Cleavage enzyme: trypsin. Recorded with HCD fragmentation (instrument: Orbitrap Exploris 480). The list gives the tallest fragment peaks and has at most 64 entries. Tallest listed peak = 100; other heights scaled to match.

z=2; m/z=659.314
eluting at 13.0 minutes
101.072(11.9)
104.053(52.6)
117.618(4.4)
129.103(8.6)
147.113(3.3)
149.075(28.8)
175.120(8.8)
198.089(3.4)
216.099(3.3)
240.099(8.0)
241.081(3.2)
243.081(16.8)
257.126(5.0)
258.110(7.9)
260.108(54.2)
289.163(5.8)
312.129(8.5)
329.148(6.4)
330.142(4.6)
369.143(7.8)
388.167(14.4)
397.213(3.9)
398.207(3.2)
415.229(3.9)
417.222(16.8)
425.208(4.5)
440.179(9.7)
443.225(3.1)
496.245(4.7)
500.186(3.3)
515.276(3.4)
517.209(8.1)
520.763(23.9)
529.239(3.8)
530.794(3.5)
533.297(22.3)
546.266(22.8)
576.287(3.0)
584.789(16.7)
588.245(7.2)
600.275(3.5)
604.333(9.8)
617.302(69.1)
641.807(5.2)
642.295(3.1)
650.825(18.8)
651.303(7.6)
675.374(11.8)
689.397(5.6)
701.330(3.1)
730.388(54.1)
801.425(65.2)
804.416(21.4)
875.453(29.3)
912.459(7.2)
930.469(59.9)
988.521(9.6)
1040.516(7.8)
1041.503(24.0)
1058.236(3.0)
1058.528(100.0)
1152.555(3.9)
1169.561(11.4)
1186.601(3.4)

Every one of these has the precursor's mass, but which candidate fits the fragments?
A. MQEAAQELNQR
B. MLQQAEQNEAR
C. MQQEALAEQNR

C: MQQEALAEQNR. Matched b and y ions by option: 5 for A, 4 for B and 14 for C.

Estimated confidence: high, 90%
Peak identities:
y1+: 175.120
y2+: 289.163
y3+: 417.222
y4+: 546.266
y5+: 617.302
y6+: 730.388
y7+: 801.425
y8+: 930.469
y9+: 1058.528
b2+: 260.108
b3+: 388.167
b4+: 517.209
b5+: 588.245
b6+: 701.330
y4-NH3+: 529.239
y5-NH3+: 600.275
y8-H2O+: 912.459
y9-H2O+: 1040.516
y9-NH3+: 1041.503
y9-H2O++: 520.763
y10-NH3+: 1169.561
y10-H2O++: 584.789
b2-NH3+: 243.081
b4-NH3+: 500.186
internal QE-H2O: 240.099
internal QQ: 257.126
internal QE: 258.110
internal QEA: 329.148
Imm-Q: 101.072
Imm-M: 104.053